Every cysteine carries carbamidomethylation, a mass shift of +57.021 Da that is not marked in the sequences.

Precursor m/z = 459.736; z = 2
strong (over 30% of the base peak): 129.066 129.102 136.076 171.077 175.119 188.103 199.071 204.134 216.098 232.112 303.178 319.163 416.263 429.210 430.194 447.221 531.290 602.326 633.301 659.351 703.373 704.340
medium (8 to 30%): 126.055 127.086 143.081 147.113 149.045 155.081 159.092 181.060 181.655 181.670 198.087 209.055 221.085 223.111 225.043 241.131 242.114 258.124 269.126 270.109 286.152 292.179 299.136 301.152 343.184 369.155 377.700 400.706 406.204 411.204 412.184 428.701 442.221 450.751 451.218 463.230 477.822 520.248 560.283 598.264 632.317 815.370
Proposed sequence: TNTADIGAR
Conf.: 99%
Modified residues: none
Calculated mass: 917.4567 Da
Bonds covered: 6 of 8
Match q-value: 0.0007
Neutral mass: 917.457 Da
Order not shown by the fragments: T1-N2, G7-A8
Fragment matches:
mz,ion
175.12,y1
188.10,a2
198.09,b2-H2O
199.07,b2-NH3
216.10,b2
286.15,y3-NH3
299.14,b3-H2O
303.18,y3
343.18,y7-H2O²⁺
416.26,y4
531.29,y5
602.33,y6
703.37,y7

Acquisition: The specimen is from Mycobacterium tuberculosis H37Rv. The proteins underwent trypsin digestion. Measurements were performed with Orbitrap Eclipse as the instrument.